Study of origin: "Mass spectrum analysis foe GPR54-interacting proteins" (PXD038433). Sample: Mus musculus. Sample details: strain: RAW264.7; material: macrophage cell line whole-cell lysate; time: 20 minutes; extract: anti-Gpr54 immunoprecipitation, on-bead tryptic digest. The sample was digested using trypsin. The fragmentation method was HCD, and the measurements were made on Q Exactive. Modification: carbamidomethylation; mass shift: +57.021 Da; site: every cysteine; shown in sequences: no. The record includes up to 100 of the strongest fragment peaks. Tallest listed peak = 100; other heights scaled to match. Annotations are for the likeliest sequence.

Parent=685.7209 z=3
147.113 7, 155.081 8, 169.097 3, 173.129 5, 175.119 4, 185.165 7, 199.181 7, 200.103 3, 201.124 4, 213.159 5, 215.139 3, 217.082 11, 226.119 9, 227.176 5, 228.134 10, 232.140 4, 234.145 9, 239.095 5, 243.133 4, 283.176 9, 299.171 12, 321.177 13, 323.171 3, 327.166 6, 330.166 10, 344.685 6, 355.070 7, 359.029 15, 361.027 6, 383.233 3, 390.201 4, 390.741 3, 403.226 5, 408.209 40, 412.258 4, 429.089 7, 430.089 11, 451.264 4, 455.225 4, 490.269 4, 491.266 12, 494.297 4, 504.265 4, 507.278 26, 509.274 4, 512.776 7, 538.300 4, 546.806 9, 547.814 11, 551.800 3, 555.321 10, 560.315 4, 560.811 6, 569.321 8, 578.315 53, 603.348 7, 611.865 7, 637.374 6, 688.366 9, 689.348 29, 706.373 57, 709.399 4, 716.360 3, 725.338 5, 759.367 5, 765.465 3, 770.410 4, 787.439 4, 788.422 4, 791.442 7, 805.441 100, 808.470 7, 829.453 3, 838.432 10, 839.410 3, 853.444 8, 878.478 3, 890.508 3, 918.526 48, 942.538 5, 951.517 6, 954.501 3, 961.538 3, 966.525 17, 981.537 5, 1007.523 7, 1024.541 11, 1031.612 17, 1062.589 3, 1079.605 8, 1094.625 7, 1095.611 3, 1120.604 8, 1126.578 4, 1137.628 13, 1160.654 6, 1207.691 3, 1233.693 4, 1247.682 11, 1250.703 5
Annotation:
m/z 147.11: y(1) +K
m/z 234.15: y(2) +S
m/z 321.18: y(3) +S
m/z 408.21: y(4) +S
m/z 507.28: y(5) +V
m/z 578.32: y(6) +A
m/z 706.37: y(7) +Q
m/z 805.44: y(8) +V
m/z 403.23: y(8)^2+
m/z 918.53: y(9) +I
m/z 1031.61: y(10) +L
m/z 1160.65: y(11) +E
m/z 1247.68: y(12) +S
m/z 878.48: y(18)^2+
m/z 709.40: b(7)
m/z 808.47: b(8) +V
m/z 1024.54: b(10) +SE
m/z 512.78: b(10)^2+
m/z 1137.63: b(11) +L
m/z 569.32: b(11)^2+
m/z 1250.70: b(12) +I
m/z 390.20: y(4)-H2O
m/z 688.37: y(7)-H2O
m/z 689.35: y(7)-NH3
m/z 344.69: y(7)-H2O^2+
m/z 787.44: y(8)-H2O
m/z 788.42: y(8)-NH3
m/z 283.18: b(2)-NH3
m/z 451.26: b(4)-NH3
m/z 791.44: b(8)-NH3
m/z 1007.52: b(10)-NH3
m/z 504.27: b(10)-NH3^2+
m/z 1120.60: b(11)-NH3
m/z 1233.69: b(12)-NH3
m/z 155.08: int GP
m/z 169.10: int PA
m/z 185.17: int IV-CO
m/z 199.18: int LI-CO
m/z 200.10: int QA
m/z 213.16: int IV
m/z 215.14: int EL-CO
m/z 217.08: int SE
m/z 226.12: int PAG
m/z 227.18: int LI
m/z 228.13: int VQ
m/z 243.13: int EL
m/z 299.17: int VQA
m/z 323.17: int PAGP
m/z 330.17: int SEL
m/z 412.26: int IVQA
m/z 509.27: int PAGPSV
Interpretation: (carb)-KKPAGPSVSELIVQAVSSSK [moderate] / KK(carb)PAGPSVSELIVQAVSSSK [very weak] / K(carb)KPAGPSVSELIVQAVSSSK [very weak]
The fragments leave the site open.
Measured neutral mass: 2054.141 Da